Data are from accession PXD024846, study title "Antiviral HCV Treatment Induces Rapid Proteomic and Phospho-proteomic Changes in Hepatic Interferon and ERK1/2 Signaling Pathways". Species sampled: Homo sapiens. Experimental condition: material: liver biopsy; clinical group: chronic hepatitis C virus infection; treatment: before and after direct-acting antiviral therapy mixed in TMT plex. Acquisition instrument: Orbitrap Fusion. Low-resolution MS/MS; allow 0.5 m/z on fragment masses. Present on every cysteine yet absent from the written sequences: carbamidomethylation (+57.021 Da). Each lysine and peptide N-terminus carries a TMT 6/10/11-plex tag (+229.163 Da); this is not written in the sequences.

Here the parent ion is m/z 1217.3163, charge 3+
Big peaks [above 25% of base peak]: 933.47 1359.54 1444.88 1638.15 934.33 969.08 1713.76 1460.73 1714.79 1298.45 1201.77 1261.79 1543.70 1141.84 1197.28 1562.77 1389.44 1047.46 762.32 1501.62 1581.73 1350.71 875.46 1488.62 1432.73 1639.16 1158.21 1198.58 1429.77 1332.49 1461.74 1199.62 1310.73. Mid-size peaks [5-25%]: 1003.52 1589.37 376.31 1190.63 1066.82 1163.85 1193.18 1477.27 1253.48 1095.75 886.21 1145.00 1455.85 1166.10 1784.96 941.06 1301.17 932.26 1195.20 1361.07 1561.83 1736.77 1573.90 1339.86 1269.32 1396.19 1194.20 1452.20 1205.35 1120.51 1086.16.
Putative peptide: no peptide assigned
Observed mass: 3648.927 Da